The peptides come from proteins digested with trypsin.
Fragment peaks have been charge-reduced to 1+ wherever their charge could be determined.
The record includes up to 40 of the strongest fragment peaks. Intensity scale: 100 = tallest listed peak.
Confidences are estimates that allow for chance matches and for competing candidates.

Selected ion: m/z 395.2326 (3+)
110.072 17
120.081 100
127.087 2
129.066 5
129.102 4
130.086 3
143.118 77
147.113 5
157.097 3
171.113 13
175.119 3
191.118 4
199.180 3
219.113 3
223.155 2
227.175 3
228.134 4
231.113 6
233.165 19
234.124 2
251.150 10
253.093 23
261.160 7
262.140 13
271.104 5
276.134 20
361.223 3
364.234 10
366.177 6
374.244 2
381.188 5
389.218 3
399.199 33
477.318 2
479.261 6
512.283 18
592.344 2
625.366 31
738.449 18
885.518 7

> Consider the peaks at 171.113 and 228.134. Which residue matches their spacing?
The peaks are 57.021 apart, matching glycine (G) with residue mass 57.021.

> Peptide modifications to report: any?
Negative.

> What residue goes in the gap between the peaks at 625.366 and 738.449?
The residue matching the gap of 113.083 is leucine or isoleucine (L/I), residue mass 113.084.

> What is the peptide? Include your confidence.
AVGAFILLHDK
Match confidence: 99%

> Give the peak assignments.
immonium F 120.08
a2 143.12
y3 399.20
y5 625.37
int HD 253.09
int GAF 276.13
int FI-CO 233.17
y4 512.28
y6 738.45
immonium H 110.07
b2 171.11
y2 262.14
int LLH 364.23
int LH 251.15
y7 885.52
int FI 261.16
int LHD 366.18
int LLHD 479.26
y3-H2O 381.19
y1 147.11
int GA 129.07
y1-H2O 129.10
int AF-CO 191.12
b3 228.13
int IL-CO 199.18
int GAFI 389.22
y1-NH3 130.09
int IL 227.18
int VG 157.10
int AF 219.11
prec++ 592.34
int FIL 374.24
int LH-CO 223.16
int ILLH 477.32

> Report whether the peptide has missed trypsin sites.
Zero.